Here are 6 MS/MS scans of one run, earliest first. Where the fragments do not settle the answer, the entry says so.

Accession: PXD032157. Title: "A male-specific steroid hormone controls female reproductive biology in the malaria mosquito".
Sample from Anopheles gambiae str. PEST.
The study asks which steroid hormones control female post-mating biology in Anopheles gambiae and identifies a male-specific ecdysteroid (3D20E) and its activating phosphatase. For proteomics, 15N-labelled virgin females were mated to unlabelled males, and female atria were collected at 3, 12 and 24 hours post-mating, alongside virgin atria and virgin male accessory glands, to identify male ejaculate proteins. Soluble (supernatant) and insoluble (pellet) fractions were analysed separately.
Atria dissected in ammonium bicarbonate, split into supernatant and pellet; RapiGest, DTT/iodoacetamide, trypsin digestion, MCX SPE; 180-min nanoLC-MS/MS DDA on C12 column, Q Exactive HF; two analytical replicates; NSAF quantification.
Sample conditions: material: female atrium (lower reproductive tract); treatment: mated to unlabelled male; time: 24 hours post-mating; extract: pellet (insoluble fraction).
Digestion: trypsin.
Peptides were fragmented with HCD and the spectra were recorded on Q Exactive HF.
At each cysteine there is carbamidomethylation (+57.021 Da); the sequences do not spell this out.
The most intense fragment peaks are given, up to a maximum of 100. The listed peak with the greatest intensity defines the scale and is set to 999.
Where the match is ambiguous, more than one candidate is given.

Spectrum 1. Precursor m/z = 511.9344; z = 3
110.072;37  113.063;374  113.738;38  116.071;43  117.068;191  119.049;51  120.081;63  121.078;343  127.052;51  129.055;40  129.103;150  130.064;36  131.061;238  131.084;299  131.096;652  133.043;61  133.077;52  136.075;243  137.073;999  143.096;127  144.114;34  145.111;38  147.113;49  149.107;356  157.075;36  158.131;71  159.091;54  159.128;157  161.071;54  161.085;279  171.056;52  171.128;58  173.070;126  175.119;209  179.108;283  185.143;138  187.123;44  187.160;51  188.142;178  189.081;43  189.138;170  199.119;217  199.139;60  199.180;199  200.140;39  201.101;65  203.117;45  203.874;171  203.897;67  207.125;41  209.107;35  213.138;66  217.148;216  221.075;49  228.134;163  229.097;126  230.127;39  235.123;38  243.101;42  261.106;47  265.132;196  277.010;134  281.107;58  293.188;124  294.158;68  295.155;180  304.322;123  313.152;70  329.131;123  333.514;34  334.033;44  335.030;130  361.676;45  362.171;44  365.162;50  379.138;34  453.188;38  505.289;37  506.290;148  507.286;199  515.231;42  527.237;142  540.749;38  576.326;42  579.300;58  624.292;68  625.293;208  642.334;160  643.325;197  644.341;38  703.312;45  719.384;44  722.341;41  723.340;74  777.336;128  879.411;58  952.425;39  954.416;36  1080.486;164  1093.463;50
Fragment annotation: y1 at 175.119 | y4 at 576.326 | y5 at 719.384 | y6 at 879.411 | y8 at 1080.486 | y8^2+ at 540.749 | b3 at 228.134 | a3 at 200.140 | C(cam) immonium at 133.043
Potential peptides: {"GGILISNCE[Methyl]CLKR": "tentative"}
Precursor neutral mass: 1532.781 Da

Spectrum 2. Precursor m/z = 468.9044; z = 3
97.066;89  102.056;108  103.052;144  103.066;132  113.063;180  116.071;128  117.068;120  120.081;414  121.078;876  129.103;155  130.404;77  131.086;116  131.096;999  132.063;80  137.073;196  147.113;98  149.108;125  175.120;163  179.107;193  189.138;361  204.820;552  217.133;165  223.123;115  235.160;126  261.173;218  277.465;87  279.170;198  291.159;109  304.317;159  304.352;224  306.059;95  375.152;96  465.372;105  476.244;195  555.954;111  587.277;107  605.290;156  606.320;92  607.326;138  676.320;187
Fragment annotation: y1 at 175.120 | y4 at 476.244 | y5 at 605.290 | y6 at 676.320 | y5-H2O at 587.277 | E immonium at 102.056
Potential peptides: {"QSLEASLAETE[Methyl]GR": "speculative", "QSLEASLAETEGR[Methyl]": "speculative"}
Positional isomers that this scan does not fully resolve.
Precursor neutral mass: 1403.691 Da

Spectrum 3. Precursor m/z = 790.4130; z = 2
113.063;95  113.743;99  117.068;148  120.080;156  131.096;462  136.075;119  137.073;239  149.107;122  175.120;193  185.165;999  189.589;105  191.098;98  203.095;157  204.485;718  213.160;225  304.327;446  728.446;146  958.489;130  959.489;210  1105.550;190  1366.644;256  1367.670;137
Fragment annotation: y1 at 175.120 | y6 at 728.446 | y8 at 958.489 | y9 at 1105.550 | y12 at 1366.644 | b2 at 213.160 | a2 at 185.165 | F immonium at 120.080 | y8 isotope at 959.489
Potential peptides: {"VLSSSFDDAQLQIR with an M+1 precursor": "good"}
Explained intensity: 46% | Precursor neutral mass: 1578.811 Da (M+1 peak)

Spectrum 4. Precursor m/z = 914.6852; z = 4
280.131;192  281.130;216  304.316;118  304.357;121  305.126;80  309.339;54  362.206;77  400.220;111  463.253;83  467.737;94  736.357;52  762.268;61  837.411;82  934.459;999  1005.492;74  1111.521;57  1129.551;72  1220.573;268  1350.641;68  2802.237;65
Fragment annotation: y4 at 362.206 | y5 at 463.253 | y7 at 736.357 | y8 at 837.411 | y9 at 934.459 | y9^2+ at 467.737 | y10 at 1005.492 | y13 at 1220.573 | b5 at 400.220 | b13 at 1129.551 | b13-H2O at 1111.521
Potential peptides: {"ALSGALNTADGTGVLQGNWSNNYEGGTAPTSWTGSAK with an M+2 precursor": "good"}
Explained intensity: 67% | Protein match: Transglutaminase (AGAP009099, D2K8K8) | Precursor neutral mass: 3654.712 Da (M+2 peak)

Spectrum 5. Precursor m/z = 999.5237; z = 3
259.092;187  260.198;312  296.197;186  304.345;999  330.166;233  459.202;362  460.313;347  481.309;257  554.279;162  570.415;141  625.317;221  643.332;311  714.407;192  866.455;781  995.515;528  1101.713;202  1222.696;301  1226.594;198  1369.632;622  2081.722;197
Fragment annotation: y2 at 260.198 | y4 at 460.313 | y8 at 866.455 | y9 at 995.515 | y13 at 1369.632 | b3 at 330.166 | b4 at 459.202 | b6 at 643.332 | b12 at 1222.696 | b5-H2O at 554.279 | b6-H2O at 625.317 | internal EE at 259.092 | internal PVV at 296.197
Potential peptides: {"SIEEIAVGKPVVISGFGSTEEGGYETVLK with an M+1 precursor": "good"}
Explained intensity: 68% | Protein match: trypsin (A0A1S4HDP3) | Precursor neutral mass: 2995.549 Da (M+1 peak)

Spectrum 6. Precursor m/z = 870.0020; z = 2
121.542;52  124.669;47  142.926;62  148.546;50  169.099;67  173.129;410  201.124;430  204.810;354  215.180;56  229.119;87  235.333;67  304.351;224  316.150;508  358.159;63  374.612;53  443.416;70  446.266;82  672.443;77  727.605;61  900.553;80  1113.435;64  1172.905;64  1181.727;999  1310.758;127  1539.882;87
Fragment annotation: y4 at 446.266 | y6 at 672.443 | y8 at 900.553 | y11 at 1181.727 | y12 at 1310.758 | b2 at 201.124 | b3 at 316.150 | a2 at 173.129 | internal PA at 169.099 | internal DI at 229.119 | internal DIE at 358.159
Potential peptides: {"TVDIEPAIVELISALR": "good"}
Explained intensity: 69% | Precursor neutral mass: 1737.989 Da | Termini: one end was not made by the enzyme